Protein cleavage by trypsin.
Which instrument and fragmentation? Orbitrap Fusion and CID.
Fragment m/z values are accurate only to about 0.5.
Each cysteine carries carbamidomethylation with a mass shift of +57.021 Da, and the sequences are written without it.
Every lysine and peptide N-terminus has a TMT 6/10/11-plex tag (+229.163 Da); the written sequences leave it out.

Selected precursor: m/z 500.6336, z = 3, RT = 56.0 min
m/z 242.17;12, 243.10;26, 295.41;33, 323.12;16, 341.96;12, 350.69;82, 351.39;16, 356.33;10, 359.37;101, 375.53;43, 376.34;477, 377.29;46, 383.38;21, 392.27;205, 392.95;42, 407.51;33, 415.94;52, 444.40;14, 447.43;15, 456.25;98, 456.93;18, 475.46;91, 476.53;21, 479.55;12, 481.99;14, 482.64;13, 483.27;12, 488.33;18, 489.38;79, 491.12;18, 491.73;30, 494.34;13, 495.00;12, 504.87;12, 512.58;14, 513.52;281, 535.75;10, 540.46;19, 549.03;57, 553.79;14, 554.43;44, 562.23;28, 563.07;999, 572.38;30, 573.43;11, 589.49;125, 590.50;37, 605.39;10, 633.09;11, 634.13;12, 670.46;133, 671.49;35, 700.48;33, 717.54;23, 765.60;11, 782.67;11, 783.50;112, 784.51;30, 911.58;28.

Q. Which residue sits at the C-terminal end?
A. Lysine, K.

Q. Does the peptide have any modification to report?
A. The answer is no.

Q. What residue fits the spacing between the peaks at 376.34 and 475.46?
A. That is a gap of 99.12, so it matches valine (V) (residue mass 99.07).

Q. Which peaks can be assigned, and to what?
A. 376.34 -> y1; 475.46 -> y2; 589.49 -> y3; 295.41 -> y3^2; 572.38 -> b4; 911.58 -> b7; 563.07 -> b9^2; 359.37 -> y1-NH3; 700.48 -> y4-H2O; 513.52 -> y7^2 or b8^2; 377.29 -> y1 isotope; 476.53 -> y2 isotope; 573.43 -> b4 isotope; 590.50 -> y3 isotope

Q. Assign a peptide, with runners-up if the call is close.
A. TGSPPLENVK
How sure: probable